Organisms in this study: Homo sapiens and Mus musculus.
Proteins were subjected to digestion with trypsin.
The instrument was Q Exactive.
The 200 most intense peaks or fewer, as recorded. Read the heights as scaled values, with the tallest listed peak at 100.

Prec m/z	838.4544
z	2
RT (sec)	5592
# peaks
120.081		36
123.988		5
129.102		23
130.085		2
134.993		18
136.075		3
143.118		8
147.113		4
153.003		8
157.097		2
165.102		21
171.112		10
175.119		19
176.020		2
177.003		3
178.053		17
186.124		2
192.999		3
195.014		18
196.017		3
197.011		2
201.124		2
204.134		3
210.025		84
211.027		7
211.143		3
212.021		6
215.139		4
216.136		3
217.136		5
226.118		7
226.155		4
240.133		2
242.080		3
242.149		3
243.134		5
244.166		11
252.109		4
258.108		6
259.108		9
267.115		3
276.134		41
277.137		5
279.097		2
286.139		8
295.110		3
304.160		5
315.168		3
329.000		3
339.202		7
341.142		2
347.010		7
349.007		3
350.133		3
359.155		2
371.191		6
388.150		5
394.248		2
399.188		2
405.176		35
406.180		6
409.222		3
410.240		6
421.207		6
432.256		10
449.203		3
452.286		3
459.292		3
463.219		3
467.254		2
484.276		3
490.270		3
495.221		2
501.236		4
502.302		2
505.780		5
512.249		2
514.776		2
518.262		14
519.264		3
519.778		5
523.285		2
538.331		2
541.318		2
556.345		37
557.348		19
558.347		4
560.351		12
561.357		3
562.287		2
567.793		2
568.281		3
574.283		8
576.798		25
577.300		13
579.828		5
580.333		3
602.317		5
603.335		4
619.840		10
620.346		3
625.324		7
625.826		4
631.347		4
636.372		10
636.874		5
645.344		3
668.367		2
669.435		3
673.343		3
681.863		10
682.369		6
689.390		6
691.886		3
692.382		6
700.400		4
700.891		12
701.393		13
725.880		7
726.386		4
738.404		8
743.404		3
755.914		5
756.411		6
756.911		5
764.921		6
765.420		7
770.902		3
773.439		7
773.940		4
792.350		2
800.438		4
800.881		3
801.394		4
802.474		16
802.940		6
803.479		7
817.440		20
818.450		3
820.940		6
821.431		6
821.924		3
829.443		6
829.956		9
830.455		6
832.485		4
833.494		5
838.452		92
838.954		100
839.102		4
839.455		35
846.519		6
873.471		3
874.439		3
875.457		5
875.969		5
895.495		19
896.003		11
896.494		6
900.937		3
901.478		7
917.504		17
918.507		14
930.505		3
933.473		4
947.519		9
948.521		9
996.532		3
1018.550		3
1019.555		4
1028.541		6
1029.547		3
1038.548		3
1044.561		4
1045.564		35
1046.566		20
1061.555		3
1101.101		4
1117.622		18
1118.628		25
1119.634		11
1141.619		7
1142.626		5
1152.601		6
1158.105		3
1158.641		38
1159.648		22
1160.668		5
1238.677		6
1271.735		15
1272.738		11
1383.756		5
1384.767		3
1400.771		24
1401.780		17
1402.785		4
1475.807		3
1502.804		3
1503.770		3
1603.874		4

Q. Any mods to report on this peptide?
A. No.

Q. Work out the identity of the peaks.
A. y(1) +R at 175.119; y(2) +E at 304.160; y(3) +K at 432.256; y(4) +K at 560.351; y(5) +E at 689.390; y(6) +L at 802.474; y(7) +D at 917.504; y(8) +Q at 1045.564; y(8)^2 at 523.285; y(9) +L at 1158.641; y(9)^2 at 579.828; y(10) +L at 1271.735; y(10)^2 at 636.372; y(11) +E at 1400.771; y(11)^2 at 700.891; y(12)^2 +Q at 764.921; b(2) +FQ at 276.134; b(3) +E at 405.176; b(4) +L at 518.262; b(5) +L at 631.347; b(7) +QD at 874.439; y(8)-NH3 at 1028.541; y(8)-NH3^2 at 514.776; y(9)-NH3 at 1141.619; y(11)-NH3 at 1383.756; y(11)-H2O^2 at 691.886; y(11)-NH3^2 at 692.382; y(12)-H2O^2 at 755.914; y(12)-NH3^2 at 756.411; b(2)-NH3 at 259.108; b(3)-NH3 at 388.150; b(4)-NH3 at 501.236; p-H2O^2 at 829.443; p^2 at 838.452; internal QEL at 371.191; internal QELL at 484.276; immonium F at 120.081; b(2) 13C at 277.137; b(3) 13C at 406.180; b(4) 13C at 519.264; y(4) 13C at 561.357; y(9)^2 13C at 580.333; y(10)^2 13C at 636.874; y(11)^2 13C at 701.393; y(12)-NH3^2 13C at 756.911; y(12)^2 13C at 765.420; y(6) 13C at 803.479; p^2 13C at 838.954; p^2 13C2 at 839.455; y(7) 13C at 918.507; y(8)-NH3 13C at 1029.547; y(8) 13C at 1046.566; y(9)-NH3 13C at 1142.626; y(9) 13C at 1159.648; y(10) 13C at 1272.738; y(11)-NH3 13C at 1384.767; y(11) 13C at 1401.780; y(11) 13C2 at 1402.785

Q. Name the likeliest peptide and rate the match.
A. FQELLQDLEKKER, probability 99%
Probably co-isolated: GPLRQTFTHNPLLQPGKDNPPNIPSSSSKPK/4 at m/z 838.95, with y(1) at 147.113; y(2) at 244.166; y(4) at 459.292; b(7) at 800.438; y(8) at 817.440; b(9) at 1038.548; y(10) at 1044.561; y(12) at 1238.677; b(13) at 1475.807; b(14) at 1603.874